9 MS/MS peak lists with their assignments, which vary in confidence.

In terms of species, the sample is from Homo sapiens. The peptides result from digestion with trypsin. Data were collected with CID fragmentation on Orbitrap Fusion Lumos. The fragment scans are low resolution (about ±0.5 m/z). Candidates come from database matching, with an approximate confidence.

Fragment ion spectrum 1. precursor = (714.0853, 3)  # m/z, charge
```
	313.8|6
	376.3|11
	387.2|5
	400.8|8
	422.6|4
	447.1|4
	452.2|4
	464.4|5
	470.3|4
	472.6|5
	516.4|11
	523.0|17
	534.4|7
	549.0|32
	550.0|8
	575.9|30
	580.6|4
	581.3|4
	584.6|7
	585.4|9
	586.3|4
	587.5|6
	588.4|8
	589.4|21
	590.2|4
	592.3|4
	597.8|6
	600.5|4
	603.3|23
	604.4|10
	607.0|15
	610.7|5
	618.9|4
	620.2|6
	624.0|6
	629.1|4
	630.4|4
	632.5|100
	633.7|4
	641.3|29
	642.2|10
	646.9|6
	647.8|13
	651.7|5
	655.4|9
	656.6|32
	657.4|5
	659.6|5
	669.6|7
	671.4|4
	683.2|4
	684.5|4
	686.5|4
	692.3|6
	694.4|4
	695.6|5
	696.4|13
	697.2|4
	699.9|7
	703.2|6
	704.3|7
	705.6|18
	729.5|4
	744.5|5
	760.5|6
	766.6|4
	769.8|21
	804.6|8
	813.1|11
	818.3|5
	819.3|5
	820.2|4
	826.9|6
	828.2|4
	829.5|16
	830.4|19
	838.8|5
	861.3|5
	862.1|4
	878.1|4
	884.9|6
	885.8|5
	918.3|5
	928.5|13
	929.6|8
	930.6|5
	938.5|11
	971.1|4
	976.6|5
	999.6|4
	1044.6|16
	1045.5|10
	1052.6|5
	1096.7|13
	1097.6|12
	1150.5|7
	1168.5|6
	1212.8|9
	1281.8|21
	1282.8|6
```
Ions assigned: 387.2 is y3; 516.4 is y4; 603.3 is y5; 829.5 is y7; 928.5 is y8; 999.6 is y9; 1096.7 is y10; 549.0 is y10²⁺; 400.8 is b5²⁺; 1044.6 is b7; 523.0 is b7²⁺; 1212.8 is b9; 607.0 is b9²⁺; 656.6 is b10²⁺; 769.8 is b12²⁺; 813.1 is b13²⁺; 585.4 is y5-H2O; 604.4 is y5 13C; 1045.5 is b7 13C
Best match: SLLK[TMT6plex]EEDPAVLISEVLR
Estimated confidence: confident

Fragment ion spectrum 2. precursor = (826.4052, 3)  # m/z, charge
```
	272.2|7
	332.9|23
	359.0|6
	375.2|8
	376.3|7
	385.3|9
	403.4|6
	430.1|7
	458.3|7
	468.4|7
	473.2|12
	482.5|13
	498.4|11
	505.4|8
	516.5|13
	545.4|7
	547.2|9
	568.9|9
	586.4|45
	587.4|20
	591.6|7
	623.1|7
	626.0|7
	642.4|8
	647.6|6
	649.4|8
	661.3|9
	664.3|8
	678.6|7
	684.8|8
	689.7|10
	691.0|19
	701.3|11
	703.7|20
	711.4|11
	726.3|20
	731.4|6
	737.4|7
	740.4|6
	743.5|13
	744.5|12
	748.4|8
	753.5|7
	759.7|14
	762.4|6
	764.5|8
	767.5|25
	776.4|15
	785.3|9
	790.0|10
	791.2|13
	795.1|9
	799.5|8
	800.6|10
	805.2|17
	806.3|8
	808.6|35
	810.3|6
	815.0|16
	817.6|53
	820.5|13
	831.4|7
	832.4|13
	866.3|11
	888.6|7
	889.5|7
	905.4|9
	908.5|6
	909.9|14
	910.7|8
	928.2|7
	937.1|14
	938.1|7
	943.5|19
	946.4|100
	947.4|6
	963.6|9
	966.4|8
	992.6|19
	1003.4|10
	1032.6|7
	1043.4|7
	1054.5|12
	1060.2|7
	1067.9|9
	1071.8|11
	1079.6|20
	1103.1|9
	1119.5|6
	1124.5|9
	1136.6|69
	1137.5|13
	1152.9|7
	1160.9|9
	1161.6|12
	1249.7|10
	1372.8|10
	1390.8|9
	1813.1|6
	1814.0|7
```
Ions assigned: 272.2 is y2; 359.0 is y3; 473.2 is y4; 586.4 is y5; 701.3 is y6; 943.5 is y8; 649.4 is y11²⁺; 664.3 is b3; 332.9 is b3²⁺; 963.6 is b6; 482.5 is b6²⁺; 703.7 is b10²⁺; 832.4 is b12²⁺; 946.4 is b14²⁺; 1003.4 is b15²⁺; 1060.2 is b16²⁺; 1054.5 is y9-NH3; 817.6 is b5-NH3; 820.5 is prec-H2O³⁺; 587.4 is y5 13C
Best match: [TMT6plex]-YRDVAEC[Carbamidomethyl]GPQ[Deamidated]QELDLNSPR
Estimated confidence: leaning
Competing matches: [TMT6plex]-YRDVAEC[Carbamidomethyl]GPQQ[Deamidated]ELDLNSPR (doubtful)

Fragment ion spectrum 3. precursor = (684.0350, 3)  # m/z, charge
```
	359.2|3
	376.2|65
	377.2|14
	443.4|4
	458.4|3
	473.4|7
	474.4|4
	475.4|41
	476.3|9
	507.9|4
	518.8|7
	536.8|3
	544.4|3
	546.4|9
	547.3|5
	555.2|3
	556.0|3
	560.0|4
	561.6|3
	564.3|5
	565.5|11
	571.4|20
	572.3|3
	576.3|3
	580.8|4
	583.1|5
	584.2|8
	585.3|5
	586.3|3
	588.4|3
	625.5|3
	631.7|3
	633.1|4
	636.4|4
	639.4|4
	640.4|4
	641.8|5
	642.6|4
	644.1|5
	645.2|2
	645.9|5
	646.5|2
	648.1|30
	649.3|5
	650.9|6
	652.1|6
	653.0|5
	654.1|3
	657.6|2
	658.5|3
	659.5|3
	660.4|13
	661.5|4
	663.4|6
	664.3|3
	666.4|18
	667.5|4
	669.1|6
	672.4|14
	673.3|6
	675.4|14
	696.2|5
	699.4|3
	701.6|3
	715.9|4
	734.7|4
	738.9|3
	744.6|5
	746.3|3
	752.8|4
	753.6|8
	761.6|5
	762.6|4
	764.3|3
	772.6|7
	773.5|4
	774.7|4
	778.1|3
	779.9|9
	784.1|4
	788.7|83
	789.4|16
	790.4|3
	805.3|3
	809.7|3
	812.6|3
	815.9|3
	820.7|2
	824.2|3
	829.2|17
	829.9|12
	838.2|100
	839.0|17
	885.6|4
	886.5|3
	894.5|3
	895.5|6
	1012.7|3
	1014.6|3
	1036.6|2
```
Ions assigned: 376.2 is y1; 475.4 is y2; 546.4 is y3; 660.4 is y4; 761.6 is y5; 1036.6 is y7; 675.4 is y10²⁺; 885.6 is b6; 1014.6 is b7; 565.5 is b8²⁺; 788.7 is b12²⁺; 838.2 is b13²⁺; 666.4 is y10-H2O²⁺; 377.2 is y1 13C; 476.3 is y2 13C; 661.5 is y4 13C; 886.5 is b6 13C
Best match: K[TMT6plex]LDDAIEDC[Carbamidomethyl]TNAVK[TMT6plex]
Estimated confidence: fairly confident

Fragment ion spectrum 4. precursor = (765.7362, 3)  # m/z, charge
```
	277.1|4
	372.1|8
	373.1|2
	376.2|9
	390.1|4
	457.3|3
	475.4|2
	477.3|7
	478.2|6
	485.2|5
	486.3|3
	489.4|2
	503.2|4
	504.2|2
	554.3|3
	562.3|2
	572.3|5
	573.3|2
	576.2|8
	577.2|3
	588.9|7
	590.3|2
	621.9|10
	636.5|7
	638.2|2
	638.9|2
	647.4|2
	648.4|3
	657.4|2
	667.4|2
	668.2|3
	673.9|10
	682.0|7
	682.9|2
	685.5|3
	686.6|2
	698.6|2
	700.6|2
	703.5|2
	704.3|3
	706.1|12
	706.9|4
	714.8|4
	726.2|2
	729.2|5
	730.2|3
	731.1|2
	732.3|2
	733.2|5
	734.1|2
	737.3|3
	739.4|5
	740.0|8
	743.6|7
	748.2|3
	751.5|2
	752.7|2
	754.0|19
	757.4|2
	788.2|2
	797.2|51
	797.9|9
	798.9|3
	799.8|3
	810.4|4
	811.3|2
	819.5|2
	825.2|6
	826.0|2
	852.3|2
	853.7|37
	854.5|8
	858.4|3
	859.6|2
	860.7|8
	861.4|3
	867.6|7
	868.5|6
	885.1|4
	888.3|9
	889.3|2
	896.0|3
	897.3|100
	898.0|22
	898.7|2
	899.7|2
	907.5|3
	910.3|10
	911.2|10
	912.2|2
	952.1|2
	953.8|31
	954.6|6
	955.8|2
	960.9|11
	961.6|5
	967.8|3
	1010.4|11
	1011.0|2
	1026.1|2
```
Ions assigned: 797.2 is y12²⁺; 853.7 is y13²⁺; 897.3 is y14²⁺; 953.8 is y15²⁺; 1010.4 is y16²⁺; 277.1 is b2; 390.1 is b3; 503.2 is b4; 703.5 is b6; 888.3 is y14-H2O²⁺ or y14-NH3²⁺
Best match: EFLLSLDDSVDETEAVK[TMT6plex]R
Estimated confidence: confident

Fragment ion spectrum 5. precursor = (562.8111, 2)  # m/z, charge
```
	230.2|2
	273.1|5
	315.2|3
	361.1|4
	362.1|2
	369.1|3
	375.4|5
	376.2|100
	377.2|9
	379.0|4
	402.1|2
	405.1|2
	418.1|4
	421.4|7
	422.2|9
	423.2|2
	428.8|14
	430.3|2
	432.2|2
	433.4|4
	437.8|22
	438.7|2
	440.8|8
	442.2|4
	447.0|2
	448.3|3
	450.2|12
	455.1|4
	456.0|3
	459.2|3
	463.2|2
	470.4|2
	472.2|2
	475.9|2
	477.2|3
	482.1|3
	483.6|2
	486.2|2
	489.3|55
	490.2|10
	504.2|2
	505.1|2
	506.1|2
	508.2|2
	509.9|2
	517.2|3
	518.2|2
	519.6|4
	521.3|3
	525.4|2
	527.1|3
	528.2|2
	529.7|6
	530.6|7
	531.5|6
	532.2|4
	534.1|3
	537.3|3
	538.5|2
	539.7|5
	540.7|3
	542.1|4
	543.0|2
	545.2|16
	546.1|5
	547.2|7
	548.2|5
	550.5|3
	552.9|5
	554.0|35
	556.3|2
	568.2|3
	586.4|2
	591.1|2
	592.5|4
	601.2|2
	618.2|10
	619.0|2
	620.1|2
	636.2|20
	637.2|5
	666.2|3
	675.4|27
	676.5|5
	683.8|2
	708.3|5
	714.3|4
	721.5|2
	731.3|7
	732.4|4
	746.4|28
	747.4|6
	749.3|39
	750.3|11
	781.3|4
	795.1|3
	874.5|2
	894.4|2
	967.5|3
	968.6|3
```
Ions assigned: 376.2 is y1; 489.3 is y2; 675.4 is y4; 746.4 is y5; 437.8 is y6²⁺; 450.2 is b4; 636.2 is b6; 749.3 is b7; 428.8 is y6-H2O²⁺; 361.1 is b3-H2O; 432.2 is b4-H2O; 547.2 is b5-H2O; 618.2 is b6-H2O; 731.3 is b7-H2O; 422.2 is a4; 554.0 is prec-H2O²⁺; 377.2 is y1 13C; 490.2 is y2 13C; 619.0 is b6-H2O 13C; 637.2 is b6 13C; 676.5 is y4 13C; 747.4 is y5 13C; 750.3 is b7 13C
Best match: YSQADALK[TMT6plex]
Estimated confidence: confident

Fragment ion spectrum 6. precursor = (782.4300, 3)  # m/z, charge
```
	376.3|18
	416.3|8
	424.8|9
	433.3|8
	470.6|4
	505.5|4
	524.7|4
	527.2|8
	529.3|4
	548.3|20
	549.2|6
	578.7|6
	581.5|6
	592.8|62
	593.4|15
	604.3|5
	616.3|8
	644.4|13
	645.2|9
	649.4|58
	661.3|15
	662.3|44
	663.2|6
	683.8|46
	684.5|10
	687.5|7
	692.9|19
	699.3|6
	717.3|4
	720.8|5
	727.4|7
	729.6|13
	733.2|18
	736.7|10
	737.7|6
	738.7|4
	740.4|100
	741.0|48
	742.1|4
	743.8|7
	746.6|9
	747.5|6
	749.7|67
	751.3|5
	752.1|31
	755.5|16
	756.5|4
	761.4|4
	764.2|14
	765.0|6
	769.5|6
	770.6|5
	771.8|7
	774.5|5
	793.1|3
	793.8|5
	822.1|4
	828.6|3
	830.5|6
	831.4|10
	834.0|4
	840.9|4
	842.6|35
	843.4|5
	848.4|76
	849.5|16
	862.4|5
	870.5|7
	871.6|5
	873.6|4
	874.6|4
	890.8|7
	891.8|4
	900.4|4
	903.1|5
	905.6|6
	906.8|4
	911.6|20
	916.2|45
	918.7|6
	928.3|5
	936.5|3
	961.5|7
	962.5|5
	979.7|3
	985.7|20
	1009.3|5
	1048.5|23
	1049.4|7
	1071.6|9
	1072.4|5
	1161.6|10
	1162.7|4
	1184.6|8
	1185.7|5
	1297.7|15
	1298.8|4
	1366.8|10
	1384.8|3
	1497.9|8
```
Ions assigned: 376.3 is y1; 433.3 is y2; 548.3 is y3; 662.3 is y4; 848.4 is y5; 424.8 is y5²⁺; 961.5 is y6; 1048.5 is y7; 1161.6 is y8; 529.3 is b3; 644.4 is b4; 870.5 is b6; 1071.6 is b8; 1184.6 is b9; 592.8 is b9²⁺; 1297.7 is b10; 649.4 is b10²⁺; 1384.8 is b11; 692.9 is b11²⁺; 1497.9 is b12; 749.7 is b12²⁺; 842.6 is b13²⁺; 985.7 is b16²⁺; 831.4 is y5-NH3; 729.6 is y11-H2O²⁺; 527.2 is b8-H2O²⁺; 1366.8 is b11-H2O; 683.8 is b11-H2O²⁺; 740.4 is b12-H2O²⁺; 549.2 is y3 13C; 663.2 is y4 13C; 849.5 is y5 13C; 871.6 is b6 13C; 962.5 is y6 13C; 1049.4 is y7 13C; 1072.4 is b8 13C; 1162.7 is y8 13C; 1185.7 is b9 13C; 1298.8 is b10 13C
Best match: [TMT6plex]-VSIDPESNIISIWNN[Deamidated]GK[TMT6plex]
Estimated confidence: confident

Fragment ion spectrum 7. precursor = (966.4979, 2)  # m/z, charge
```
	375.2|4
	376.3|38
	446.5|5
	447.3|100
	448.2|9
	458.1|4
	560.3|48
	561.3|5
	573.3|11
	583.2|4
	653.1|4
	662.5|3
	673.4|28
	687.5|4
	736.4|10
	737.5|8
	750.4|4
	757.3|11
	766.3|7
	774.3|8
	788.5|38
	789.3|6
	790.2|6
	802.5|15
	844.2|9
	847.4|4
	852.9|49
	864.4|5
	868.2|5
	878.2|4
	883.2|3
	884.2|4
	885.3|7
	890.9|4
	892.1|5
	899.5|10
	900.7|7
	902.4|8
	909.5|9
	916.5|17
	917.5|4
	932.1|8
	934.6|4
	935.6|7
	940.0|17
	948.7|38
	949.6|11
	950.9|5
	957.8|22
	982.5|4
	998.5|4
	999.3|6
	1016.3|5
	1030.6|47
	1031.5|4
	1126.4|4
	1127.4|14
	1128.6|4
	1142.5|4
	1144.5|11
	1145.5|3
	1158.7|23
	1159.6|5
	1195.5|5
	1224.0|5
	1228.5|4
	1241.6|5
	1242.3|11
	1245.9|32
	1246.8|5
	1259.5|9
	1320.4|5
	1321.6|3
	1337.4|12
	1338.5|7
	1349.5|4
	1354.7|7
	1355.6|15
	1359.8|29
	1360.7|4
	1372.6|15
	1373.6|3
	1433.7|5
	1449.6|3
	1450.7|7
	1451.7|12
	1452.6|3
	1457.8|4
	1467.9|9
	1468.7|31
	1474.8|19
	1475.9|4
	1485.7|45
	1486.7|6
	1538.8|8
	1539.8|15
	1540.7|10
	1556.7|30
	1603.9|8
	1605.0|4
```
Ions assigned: 376.3 is y1; 447.3 is y2; 560.3 is y3; 673.4 is y4; 788.5 is y5; 916.5 is y6; 1030.6 is y7; 1158.7 is y8; 1245.9 is y9; 1359.8 is y10; 1474.8 is y11; 1603.9 is y12; 802.5 is y12²⁺; 852.9 is y13²⁺; 909.5 is y14²⁺; 458.1 is b4; 573.3 is b5; 774.3 is b7; 902.4 is b8; 1016.3 is b9; 1144.5 is b10; 1259.5 is b11; 1372.6 is b12; 1485.7 is b13; 1556.7 is b14; 899.5 is y6-NH3; 757.3 is b7-NH3; 885.3 is b8-NH3; 998.5 is b9-H2O; 1126.4 is b10-H2O; 1127.4 is b10-NH3; 1354.7 is b12-H2O; 1355.6 is b12-NH3; 1468.7 is b13-NH3; 1538.8 is b14-H2O; 1539.8 is b14-NH3; 957.8 is prec-H2O²⁺; 448.2 is y2 13C; 561.3 is y3 13C; 789.3 is y5 13C; 900.7 is y6-NH3 13C; 917.5 is y6 13C; 1031.5 is y7 13C; 1128.6 is b10-NH3 13C; 1145.5 is b10 13C; 1159.6 is y8 13C; 1246.8 is y9 13C; 1360.7 is y10 13C; 1373.6 is b12 13C; 1475.9 is y11 13C; 1486.7 is b13 13C; 1540.7 is b14-NH3 13C; 1605.0 is y12 13C
Best match: NLTEDNSQNQDLIAK[TMT6plex]
Estimated confidence: confident

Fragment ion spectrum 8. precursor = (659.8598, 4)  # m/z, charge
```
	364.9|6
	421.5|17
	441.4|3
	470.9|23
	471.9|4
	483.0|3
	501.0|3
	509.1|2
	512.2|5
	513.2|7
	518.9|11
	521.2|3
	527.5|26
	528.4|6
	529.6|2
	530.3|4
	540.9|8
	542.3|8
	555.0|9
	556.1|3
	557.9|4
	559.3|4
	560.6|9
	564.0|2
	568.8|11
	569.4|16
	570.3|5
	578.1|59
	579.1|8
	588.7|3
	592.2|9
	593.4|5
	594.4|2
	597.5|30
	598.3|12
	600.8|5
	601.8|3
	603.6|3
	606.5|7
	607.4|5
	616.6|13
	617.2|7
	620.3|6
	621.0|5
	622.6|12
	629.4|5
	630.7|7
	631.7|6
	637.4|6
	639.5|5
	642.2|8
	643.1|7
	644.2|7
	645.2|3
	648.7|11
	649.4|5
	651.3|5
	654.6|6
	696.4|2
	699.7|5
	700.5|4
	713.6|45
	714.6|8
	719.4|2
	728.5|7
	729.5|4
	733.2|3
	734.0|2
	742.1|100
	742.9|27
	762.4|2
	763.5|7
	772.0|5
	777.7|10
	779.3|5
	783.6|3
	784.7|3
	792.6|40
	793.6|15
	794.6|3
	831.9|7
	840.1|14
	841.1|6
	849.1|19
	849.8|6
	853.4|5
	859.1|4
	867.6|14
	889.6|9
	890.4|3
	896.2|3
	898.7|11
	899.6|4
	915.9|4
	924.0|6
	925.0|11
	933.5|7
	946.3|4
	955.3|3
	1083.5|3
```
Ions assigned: 1083.5 is y10; 542.3 is y10²⁺; 713.6 is y12²⁺; 742.1 is y13²⁺; 792.6 is y14²⁺; 849.1 is y15²⁺; 898.7 is y16²⁺; 530.3 is b3; 629.4 is b4; 728.5 is b5; 421.5 is b6²⁺; 470.9 is b7²⁺; 527.5 is b8²⁺; 578.1 is b9²⁺; 777.7 is b12²⁺; 840.1 is y15-H2O²⁺; 729.5 is b5 13C
Best match: K[TMT6plex]GDVVIVLTGWRPGSGFTNTM[Oxidation]R
Estimated confidence: fairly confident
Competing matches: K[TMT6plex]GDVVIVLTGWRP[Oxidation]GSGFTNTMR (doubtful)

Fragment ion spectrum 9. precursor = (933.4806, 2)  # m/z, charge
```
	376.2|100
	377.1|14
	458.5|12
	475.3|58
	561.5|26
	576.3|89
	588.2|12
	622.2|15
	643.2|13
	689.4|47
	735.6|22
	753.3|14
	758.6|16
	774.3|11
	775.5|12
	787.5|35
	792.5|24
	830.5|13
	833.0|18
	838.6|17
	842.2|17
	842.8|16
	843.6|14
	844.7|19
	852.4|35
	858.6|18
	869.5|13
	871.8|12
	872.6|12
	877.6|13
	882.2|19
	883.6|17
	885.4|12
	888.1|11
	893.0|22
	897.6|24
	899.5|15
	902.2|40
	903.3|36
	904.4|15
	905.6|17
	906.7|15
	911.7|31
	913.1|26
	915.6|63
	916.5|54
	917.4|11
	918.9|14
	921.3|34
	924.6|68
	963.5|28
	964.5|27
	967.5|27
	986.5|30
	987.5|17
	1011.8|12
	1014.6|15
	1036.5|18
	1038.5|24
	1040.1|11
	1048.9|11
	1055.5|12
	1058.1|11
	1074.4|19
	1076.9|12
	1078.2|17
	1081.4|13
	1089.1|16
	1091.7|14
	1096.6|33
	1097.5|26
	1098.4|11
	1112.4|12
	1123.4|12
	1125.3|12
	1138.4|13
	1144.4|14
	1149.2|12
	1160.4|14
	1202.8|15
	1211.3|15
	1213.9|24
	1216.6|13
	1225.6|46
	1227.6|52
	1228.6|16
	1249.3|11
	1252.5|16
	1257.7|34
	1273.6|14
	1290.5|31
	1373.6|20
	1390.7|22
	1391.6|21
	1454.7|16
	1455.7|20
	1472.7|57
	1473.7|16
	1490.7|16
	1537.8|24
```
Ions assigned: 376.2 is y1; 475.3 is y2; 576.3 is y3; 689.4 is y4; 852.4 is y5; 967.5 is y6; 1096.6 is y7; 1227.6 is y8; 1390.7 is y9; 1537.8 is y10; 869.5 is y12²⁺; 1290.5 is b10; 1490.7 is b12; 622.2 is b5-NH3; 1160.4 is b9-NH3; 1472.7 is b12-H2O; 1373.6 is b11-H2O or y9-NH3; 924.6 is prec-H2O²⁺; 377.1 is y1 13C; 1097.5 is y7 13C; 1228.6 is y8 13C; 1473.7 is b12-H2O 13C
Best match: QTVFYMEDYLTVK[TMT6plex]
Estimated confidence: confident